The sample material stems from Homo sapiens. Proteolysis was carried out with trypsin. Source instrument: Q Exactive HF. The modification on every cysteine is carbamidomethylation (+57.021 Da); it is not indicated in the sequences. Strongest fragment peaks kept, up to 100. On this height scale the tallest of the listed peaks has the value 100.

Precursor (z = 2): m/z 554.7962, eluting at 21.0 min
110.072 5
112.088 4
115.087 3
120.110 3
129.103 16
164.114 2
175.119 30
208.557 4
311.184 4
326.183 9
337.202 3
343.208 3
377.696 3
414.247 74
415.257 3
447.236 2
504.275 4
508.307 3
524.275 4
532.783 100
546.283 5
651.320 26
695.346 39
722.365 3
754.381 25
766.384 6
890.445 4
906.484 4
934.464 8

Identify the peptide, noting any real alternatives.
TPRPQDAPAR (99%)

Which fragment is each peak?
immonium R-NH3 = 112.09, y_1 = 175.12, y_3-NH3 = 326.18, b_3-H2O = 337.20, y_3 = 343.21, y_7 2+ = 377.70, y_4 = 414.25, y_8-NH3 2+ = 447.24, y_9 2+ = 504.28, p-NH3 2+ = 546.28, b_6 = 695.35, y_7 = 754.38, b_7 = 766.38, a_9 = 906.48, b_9 = 934.46

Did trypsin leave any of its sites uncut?
No site was missed.

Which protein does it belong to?
Cordon-bleu protein-like 1 (COBLL1, Q53SF7), residues 5 to 14.

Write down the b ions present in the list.
b6, b7 and b9.

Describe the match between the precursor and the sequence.
With a calculated m/z of 554.7965, the error comes to -0.6 ppm.